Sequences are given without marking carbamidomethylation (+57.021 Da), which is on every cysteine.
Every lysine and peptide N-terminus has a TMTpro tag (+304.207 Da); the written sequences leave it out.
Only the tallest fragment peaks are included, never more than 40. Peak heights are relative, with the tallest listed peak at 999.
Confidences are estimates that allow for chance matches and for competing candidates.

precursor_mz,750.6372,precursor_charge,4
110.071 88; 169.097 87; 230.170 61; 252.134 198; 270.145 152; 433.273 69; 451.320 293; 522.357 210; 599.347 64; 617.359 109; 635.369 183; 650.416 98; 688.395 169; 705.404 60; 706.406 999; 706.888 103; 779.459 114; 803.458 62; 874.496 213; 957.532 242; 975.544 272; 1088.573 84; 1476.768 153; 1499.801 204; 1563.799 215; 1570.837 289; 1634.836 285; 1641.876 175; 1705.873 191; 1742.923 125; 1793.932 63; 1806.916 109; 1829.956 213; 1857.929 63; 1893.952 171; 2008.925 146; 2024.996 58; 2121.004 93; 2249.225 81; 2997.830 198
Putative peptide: unknown
Measured neutral mass: 2998.520 Da

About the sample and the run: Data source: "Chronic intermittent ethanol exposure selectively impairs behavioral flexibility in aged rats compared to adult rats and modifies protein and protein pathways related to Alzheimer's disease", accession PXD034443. The sample under study is from Rattus norvegicus. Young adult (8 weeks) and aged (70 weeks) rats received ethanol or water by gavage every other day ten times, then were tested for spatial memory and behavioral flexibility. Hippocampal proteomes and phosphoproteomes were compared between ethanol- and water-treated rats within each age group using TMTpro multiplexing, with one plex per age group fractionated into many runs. Conditions of this sample: material: hippocampus; time: young adult (8 weeks old at start); tmt mix: ethanol gavage and water gavage rats; fraction: 24. The proteins were cleaved with trypsin. Instrument | Q Exactive HF.